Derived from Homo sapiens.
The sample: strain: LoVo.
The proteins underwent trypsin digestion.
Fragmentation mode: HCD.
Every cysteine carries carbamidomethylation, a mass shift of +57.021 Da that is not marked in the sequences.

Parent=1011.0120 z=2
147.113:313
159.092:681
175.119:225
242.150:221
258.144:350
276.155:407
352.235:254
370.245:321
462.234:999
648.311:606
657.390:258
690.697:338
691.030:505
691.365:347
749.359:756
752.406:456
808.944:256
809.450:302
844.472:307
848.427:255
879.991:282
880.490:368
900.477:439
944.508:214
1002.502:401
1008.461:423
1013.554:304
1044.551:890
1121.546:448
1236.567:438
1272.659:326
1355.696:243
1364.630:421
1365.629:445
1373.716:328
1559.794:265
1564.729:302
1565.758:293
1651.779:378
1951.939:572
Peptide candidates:
* KLQSSIQDLCVTWWEK, 0.99
Chemical formula: C91H141N23O27S; Explained intensity: 66%; Cleavages seen: 12 of 15; Protein match: Condensin-2 complex subunit G2 (NCAPG2, Q86XI2); Protein positions: 139-154; Precursor neutral mass: 2020.009 Da
Peaks accounted for: 147.11 = y1 | 159.09 = Imm-W | 242.15 = internal-LQ | 258.14 = y2-18 | 276.16 = y2 | 352.24 = b3-18 | 370.25 = b3 | 462.23 = y3 | 648.31 = y4 | 657.39 = b6 | 749.36 = y5 | 848.43 = y6 | 900.48 = b8 | 1002.50 = precursor-17^2+ | 1008.46 = y7 | 1013.55 = b9 | 1121.55 = y8 | 1236.57 = y9 | 1272.66 = b11 | 1355.70 = b12-18 | 1364.63 = y10 | 1365.63 = y10 13C | 1373.72 = b12 | 1559.79 = b13 | 1564.73 = y12 | 1651.78 = y13